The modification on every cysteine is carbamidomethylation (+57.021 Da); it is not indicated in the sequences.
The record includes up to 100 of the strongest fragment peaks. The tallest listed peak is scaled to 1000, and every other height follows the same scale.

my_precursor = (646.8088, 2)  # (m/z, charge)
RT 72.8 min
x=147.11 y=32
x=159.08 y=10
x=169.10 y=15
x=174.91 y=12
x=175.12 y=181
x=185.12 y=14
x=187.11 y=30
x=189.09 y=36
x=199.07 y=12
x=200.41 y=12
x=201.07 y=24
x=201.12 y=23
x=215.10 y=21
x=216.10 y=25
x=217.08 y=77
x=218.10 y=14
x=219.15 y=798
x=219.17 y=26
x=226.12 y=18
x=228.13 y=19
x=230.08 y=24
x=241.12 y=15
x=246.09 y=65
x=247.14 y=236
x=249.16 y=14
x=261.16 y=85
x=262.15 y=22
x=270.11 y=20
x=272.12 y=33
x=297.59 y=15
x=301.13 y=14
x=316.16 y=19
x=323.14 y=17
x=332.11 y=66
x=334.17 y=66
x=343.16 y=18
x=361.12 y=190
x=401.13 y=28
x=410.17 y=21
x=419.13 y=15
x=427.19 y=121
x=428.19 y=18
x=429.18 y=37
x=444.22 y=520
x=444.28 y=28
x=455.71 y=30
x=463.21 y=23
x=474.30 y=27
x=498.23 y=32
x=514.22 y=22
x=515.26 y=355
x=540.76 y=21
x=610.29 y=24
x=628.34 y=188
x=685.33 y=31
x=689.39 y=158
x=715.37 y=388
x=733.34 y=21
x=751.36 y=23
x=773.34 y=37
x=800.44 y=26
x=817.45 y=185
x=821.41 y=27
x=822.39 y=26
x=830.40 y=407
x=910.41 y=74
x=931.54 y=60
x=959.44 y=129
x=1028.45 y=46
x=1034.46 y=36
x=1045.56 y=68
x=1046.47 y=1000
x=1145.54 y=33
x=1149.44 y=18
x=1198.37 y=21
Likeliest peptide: FVSEDSLAPGDR
Certainty: 99%
Also possible: nothing close
PTMs: none
Formula: C55H85N15O21
Theoretical neutral mass: 1291.6044 Da
Mass error: -1.1 ppm
Share of listed intensity explained: 73%
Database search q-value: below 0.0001
Precursor neutral mass: 1291.603 Da
Residues the ladder does not order: P9-D11
Peak identities: {"y10": 1046.47, "a2": 219.15, "y4": 444.22, "y8": 830.40, "y7": 715.37, "y5": 515.26, "b2": 247.14, "y6": 628.34, "y1": 175.12, "y9": 959.44, "y4-17": 427.19, "internal SE": 217.08, "b3": 334.17, "internal SED": 332.11, "y10-18": 1028.45, "internal SE-28": 189.09, "y11": 1145.54, "y5-17": 498.23, "internal VS": 187.11, "b4": 463.21, "internal SL": 201.12, "internal PGD": 270.11, "b3-18": 316.16, "internal APG": 226.12, "internal AP": 169.10, "internal SE-18": 199.07}
Probable second peptide in the scan: MNDIQSQIVSR (2+, m/z 645.83): b2 246.09, y2 262.15, b3 361.12, y4 474.30, y6 689.39, y7 817.45, y9 1045.56

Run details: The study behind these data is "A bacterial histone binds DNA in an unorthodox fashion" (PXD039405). Sample details: organism: Bdellovibrio bacteriovorus; material: cells; extract: whole cell extract; method: Q Exactive, HCD, 120 min gradient. Protease for the digest: trypsin. MS2 fragmentation method: HCD.